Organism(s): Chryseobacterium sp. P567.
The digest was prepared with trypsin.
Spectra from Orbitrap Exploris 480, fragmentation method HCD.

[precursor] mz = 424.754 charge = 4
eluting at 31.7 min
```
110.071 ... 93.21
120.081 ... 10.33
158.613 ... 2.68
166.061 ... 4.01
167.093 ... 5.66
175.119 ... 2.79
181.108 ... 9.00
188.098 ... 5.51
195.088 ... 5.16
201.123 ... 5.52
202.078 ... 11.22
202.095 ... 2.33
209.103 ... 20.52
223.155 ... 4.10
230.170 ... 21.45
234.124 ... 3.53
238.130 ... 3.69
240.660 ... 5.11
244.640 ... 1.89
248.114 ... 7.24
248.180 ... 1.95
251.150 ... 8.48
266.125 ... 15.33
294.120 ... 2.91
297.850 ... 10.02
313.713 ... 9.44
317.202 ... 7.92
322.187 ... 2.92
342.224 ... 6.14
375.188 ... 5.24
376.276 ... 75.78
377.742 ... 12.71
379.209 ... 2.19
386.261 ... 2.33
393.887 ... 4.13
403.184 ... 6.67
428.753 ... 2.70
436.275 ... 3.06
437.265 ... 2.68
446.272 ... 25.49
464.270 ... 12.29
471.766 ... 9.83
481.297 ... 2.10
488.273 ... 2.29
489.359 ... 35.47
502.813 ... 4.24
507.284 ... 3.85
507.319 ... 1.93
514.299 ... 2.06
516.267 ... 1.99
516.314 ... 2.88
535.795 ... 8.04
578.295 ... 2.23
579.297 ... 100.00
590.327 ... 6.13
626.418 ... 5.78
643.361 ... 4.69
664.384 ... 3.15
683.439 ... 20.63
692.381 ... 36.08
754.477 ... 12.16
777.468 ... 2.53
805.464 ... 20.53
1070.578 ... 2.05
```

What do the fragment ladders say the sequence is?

Since the precursor at m/z 424.754 has charge 4+, its neutral mass is 1694.987 Da.

The y ions, taken from the C-terminus, build up from water plus a proton (19.018):
y1 376.276: +357.258 = K(+229.16)
y2 489.359: +113.083 = L/I
y3 626.418: +137.059 = H
y4 683.439: +57.021 = G
y5 754.477: +71.038 = A
Gap from the last y ion to MH+: 941.52 = an unresolved gap

Reading the b ions from the N-terminus, with a proton (1.007) as the start:
b1 317.202: +316.195 = S with the terminal +229.16
b2 464.270: +147.068 = F
b3 579.297: +115.027 = D
b4 692.381: +113.084 = L/I
b5 805.464: +113.083 = L/I
b ion 1070.578: +265.114 = a gap, perhaps H + Q
What is left from the last b ion to MH+ less water: 607.41 = an unresolved gap

Joining the ladders at b 805.464 and y 754.477: 137.06 = H

Matched peptide: (+229.16)-SFDLLHAGHIK(+229.16). Calculated mass: 1694.987 Da. The mass differences alone cannot distinguish L from I.

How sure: 99%
Interpreted peaks: {"b3": 579.297, "immonium H": 110.071, "y1": 376.276, "b4": 692.381, "y2": 489.359, "y6²⁺": 446.272, "whole tag": 230.170, "y4": 683.439, "b5": 805.464, "HA internal": 209.103, "HAG internal": 266.125, "y5²⁺": 377.742, "b2": 464.270, "y5": 754.477, "immonium F": 120.081, "y6³⁺": 297.850, "b6²⁺": 471.766, "y3²⁺": 313.713, "HA-CO internal": 181.108, "LH internal": 251.150, "b8²⁺": 535.795, "b1": 317.202, "HAGH internal": 403.184, "y4²⁺": 342.224, "y3": 626.418, "GH-CO internal": 167.093, "GH internal": 195.088, "y7²⁺": 502.813, "LH-CO internal": 223.155, "b7²⁺": 507.284, "a4": 664.384, "a2": 436.275, "LHA internal": 322.187, "a5": 777.468, "LHAG internal": 379.209, "b8": 1070.578}